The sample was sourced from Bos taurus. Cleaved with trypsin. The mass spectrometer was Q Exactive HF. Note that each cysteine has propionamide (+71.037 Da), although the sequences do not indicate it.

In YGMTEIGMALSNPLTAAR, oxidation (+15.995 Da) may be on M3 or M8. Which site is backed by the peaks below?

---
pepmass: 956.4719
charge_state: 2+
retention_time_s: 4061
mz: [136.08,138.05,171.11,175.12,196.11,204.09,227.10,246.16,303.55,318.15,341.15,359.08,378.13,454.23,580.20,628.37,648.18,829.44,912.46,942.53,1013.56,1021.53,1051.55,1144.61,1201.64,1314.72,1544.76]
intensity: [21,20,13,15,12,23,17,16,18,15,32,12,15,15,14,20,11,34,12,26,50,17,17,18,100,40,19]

Placement on M3 fits y11 at 1144.61, y12 at 1201.64 and y13 at 1314.72; placement on M8 does not. Result: site M3, YGM[Oxidation]TEIGMALSNPLTAAR.

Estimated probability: 99%
Marked peaks: 175.12 is y1, 246.16 is y2, 628.37 is y6, 829.44 is y8, 942.53 is y9, 1013.56 is y10, 1144.61 is y11, 1201.64 is y12, 1314.72 is y13, 580.20 is b5-H2O, 171.11 is IG internal, 378.13 is M[Oxidation]TE internal, 136.08 is imm(Y)